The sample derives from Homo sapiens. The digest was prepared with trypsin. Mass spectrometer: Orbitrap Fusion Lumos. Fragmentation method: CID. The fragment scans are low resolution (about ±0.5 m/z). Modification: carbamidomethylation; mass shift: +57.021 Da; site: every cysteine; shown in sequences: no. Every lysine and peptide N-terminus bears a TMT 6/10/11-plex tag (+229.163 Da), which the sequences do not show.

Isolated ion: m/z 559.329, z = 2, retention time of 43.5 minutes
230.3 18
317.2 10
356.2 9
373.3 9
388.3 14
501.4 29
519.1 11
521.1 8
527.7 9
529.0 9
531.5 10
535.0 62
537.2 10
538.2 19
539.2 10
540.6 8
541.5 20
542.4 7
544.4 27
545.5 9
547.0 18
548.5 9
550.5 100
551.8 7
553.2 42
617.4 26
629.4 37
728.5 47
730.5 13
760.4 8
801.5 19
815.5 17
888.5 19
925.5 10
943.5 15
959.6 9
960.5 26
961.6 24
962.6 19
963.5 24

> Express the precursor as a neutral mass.
That works out to 1116.643 Da: (m/z − 1.00728) × 2.

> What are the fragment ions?
617.4 → y6
730.5 → y7
801.5 → y8
317.2 → b1
388.3 → b2
501.4 → b3
629.4 → b5
728.5 → b6
815.5 → b7
943.5 → b8
373.3 → y3-NH3
540.6 → b4-H2O
925.5 → b8-H2O
550.5 → precursor-H2O^2

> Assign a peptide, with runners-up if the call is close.
SALGAVSQR (0.99)

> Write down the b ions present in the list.
b1, b2, b3, b5, b6, b7 and b8.

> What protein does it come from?
Protein PIMREG (PIMREG, Q9BSJ6), residues 91 to 99.